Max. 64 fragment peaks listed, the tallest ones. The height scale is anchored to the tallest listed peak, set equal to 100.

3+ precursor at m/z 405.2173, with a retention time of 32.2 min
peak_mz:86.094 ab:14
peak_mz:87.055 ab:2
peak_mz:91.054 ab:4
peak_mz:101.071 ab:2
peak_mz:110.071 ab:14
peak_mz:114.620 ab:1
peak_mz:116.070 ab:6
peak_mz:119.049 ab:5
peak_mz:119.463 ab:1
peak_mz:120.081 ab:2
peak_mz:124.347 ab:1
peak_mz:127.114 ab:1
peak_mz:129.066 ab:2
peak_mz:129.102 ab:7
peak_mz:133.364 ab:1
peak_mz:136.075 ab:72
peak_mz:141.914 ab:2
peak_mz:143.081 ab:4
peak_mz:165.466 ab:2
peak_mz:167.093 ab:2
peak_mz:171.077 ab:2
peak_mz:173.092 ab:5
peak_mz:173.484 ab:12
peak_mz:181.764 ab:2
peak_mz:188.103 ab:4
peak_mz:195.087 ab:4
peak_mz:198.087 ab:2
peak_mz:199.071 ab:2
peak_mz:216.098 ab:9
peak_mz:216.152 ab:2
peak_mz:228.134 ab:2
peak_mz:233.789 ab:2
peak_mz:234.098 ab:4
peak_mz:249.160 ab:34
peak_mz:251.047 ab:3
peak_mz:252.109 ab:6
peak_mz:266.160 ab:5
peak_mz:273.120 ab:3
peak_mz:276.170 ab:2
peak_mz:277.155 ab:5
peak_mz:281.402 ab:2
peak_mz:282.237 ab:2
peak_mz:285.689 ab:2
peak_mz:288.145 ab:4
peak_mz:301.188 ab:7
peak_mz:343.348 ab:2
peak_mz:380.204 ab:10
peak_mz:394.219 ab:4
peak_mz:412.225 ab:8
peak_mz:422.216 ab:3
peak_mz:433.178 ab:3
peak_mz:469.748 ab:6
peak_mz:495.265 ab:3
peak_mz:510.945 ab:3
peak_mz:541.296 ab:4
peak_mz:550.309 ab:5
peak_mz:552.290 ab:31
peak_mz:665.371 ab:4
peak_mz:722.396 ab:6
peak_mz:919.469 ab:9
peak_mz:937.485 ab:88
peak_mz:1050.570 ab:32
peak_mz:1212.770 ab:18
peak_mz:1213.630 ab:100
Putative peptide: YLNTGIGGHKGP
Confidence: firm
Modifications: none | Elemental formula: C54H84N16O16 | Mass error: +4.1 ppm | Share of listed intensity explained: 79% | Bond coverage: 10 of 11 | Protein match: Transcriptional repressor p66-beta (GATAD2B, Q8WXI9) | Protein's organism: Homo sapiens
Labelled peaks:
peak_mz:86.094 ab:14 ann:imm L/I
peak_mz:87.055 ab:2 ann:imm N
peak_mz:91.054 ab:4 ann:unassigned
peak_mz:101.071 ab:2 ann:unassigned
peak_mz:110.071 ab:14 ann:imm H
peak_mz:114.620 ab:1 ann:unassigned
peak_mz:116.070 ab:6 ann:y1
peak_mz:119.049 ab:5 ann:unassigned
peak_mz:119.463 ab:1 ann:unassigned
peak_mz:120.081 ab:2 ann:unassigned
peak_mz:124.347 ab:1 ann:unassigned
peak_mz:127.114 ab:1 ann:unassigned
peak_mz:129.066 ab:2 ann:unassigned
peak_mz:129.102 ab:7 ann:unassigned
peak_mz:133.364 ab:1 ann:unassigned
peak_mz:136.075 ab:72 ann:imm Y
peak_mz:141.914 ab:2 ann:unassigned
peak_mz:143.081 ab:4 ann:unassigned
peak_mz:165.466 ab:2 ann:unassigned
peak_mz:167.093 ab:2 ann:int GH-28
peak_mz:171.077 ab:2 ann:unassigned
peak_mz:173.092 ab:5 ann:y2
peak_mz:173.484 ab:12 ann:unassigned
peak_mz:181.764 ab:2 ann:unassigned
peak_mz:188.103 ab:4 ann:int NT-28
peak_mz:195.087 ab:4 ann:int GH
peak_mz:198.087 ab:2 ann:int NT-18
peak_mz:199.071 ab:2 ann:unassigned
peak_mz:216.098 ab:9 ann:int NT
peak_mz:216.152 ab:2 ann:unassigned
peak_mz:228.134 ab:2 ann:int LN
peak_mz:233.789 ab:2 ann:unassigned
peak_mz:234.098 ab:4 ann:unassigned
peak_mz:249.160 ab:34 ann:a2
peak_mz:251.047 ab:3 ann:unassigned
peak_mz:252.109 ab:6 ann:int GGH
peak_mz:266.160 ab:5 ann:int HK
peak_mz:273.120 ab:3 ann:int NTG
peak_mz:276.170 ab:2 ann:unassigned
peak_mz:277.155 ab:5 ann:b2
peak_mz:281.402 ab:2 ann:unassigned
peak_mz:282.237 ab:2 ann:unassigned
peak_mz:285.689 ab:2 ann:unassigned
peak_mz:288.145 ab:4 ann:unassigned
peak_mz:301.188 ab:7 ann:y3
peak_mz:343.348 ab:2 ann:unassigned
peak_mz:380.204 ab:10 ann:int GGHK
peak_mz:394.219 ab:4 ann:unassigned
peak_mz:412.225 ab:8 ann:y9^2+
peak_mz:422.216 ab:3 ann:unassigned
peak_mz:433.178 ab:3 ann:unassigned
peak_mz:469.748 ab:6 ann:unassigned
peak_mz:495.265 ab:3 ann:y5
peak_mz:510.945 ab:3 ann:unassigned
peak_mz:541.296 ab:4 ann:unassigned
peak_mz:550.309 ab:5 ann:unassigned
peak_mz:552.290 ab:31 ann:y6
peak_mz:665.371 ab:4 ann:y7
peak_mz:722.396 ab:6 ann:y8
peak_mz:919.469 ab:9 ann:y10-18
peak_mz:937.485 ab:88 ann:y10
peak_mz:1050.570 ab:32 ann:y11
peak_mz:1212.770 ab:18 ann:unassigned
peak_mz:1213.630 ab:100 ann:precursor

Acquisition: Species of origin: Homo sapiens. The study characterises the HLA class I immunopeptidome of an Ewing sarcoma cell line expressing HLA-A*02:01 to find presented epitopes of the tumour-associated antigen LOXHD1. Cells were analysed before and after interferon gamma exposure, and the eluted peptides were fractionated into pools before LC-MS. Conditions of this sample: run type: fraction series; strain: SK-N-MC expressing HLA-A*02:01; material: cells; health: Ewing sarcoma; treatment: untreated; extract: HLA class I peptides (bb7.2 immunoprecipitation); fraction: 3. Digestion protocol: none (no protease). The measurements were made on Orbitrap Fusion.